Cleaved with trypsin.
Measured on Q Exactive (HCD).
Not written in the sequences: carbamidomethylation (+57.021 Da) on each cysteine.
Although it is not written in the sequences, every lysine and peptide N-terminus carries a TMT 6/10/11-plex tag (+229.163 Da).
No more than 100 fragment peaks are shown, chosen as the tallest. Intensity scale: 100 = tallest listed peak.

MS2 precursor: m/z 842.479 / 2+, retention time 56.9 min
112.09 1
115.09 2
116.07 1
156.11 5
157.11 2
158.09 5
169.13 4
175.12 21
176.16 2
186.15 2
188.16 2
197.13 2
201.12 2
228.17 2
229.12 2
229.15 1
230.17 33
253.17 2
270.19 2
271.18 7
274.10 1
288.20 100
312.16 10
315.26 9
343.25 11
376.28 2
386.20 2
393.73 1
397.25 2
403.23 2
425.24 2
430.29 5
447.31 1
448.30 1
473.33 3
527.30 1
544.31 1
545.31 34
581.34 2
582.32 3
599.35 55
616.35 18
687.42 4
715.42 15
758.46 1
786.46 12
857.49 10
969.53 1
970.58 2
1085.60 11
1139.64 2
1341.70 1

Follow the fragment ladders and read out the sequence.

The neutral mass is 1682.943 Da for the 2+ precursor at m/z 842.479.

The y series goes from the C-terminus, and its starting value is water plus a proton (19.018):
y1 175.12: +156.10 = R
y2 288.20: +113.08 = L/I
y3 403.23: +115.03 = D
y5 599.35: +196.12 = a gap consistent with P + V
y(n) 969.53: +370.18 = a gap of unknown composition
y(n) 1139.64: +170.11 = a gap consistent with A + V, or G + L/I
y(n) 1341.70: +202.06 = a gap consistent with A + M, or D + S
What remains between the final y ion and the whole peptide (MH+)? 342.25 = L/I with the terminal +229.16

We read the b series from the N-terminus, starting from a proton (1.007):
b1 343.25: +342.24 = L/I with the terminal +229.16
b2 430.29: +87.04 = S
b3 545.31: +115.02 = D
b4 616.35: +71.04 = A
b5 715.42: +99.07 = V
b6 786.46: +71.04 = A
b7 857.49: +71.03 = A
b8 970.58: +113.09 = L/I
b9 1085.60: +115.02 = D

Together the steps give LSDAVAALD(196.12 Da)DLR, with each open stretch written as its mass. L is written for L/I.

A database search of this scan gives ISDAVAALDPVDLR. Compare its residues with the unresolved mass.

The gap of 196.12 is PV, calculated 196.121.
Peptide mass: 1682.941 Da (calculated).

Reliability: secure
Fragment matches: 288.20 [y2+], 599.35 [y5+], 545.31 [b3+], 230.17 [intact tag], 175.12 [y1+], 616.35 [b4+], 715.42 [b5+], 786.46 [b6+], 1085.60 [b9+], 343.25 [b1+], 857.49 [b7+], 312.16 [int DPV], 315.26 [a1+], 271.18 [y2-NH3+], 158.09 [y1-NH3+], 430.29 [b2+], 169.13 [int PV-CO], 687.42 [a5+], 582.32 [y5-NH3+], 201.12 [int LD-CO], 970.58 [b8+], 197.13 [int PV], 386.20 [y3-NH3+], 1139.64 [y11+], 425.24 [int LDPV], 581.34 [y5-H2O+], 270.19 [y2-H2O+], 157.11 [y1-H2O+], 229.12 [int LD], 403.23 [y3+], 112.09 [Imm-R-NH3], 527.30 [b3-H2O+], 969.53 [y9+], 1341.70 [y13+], 274.10 [int SDA], 758.46 [a6+]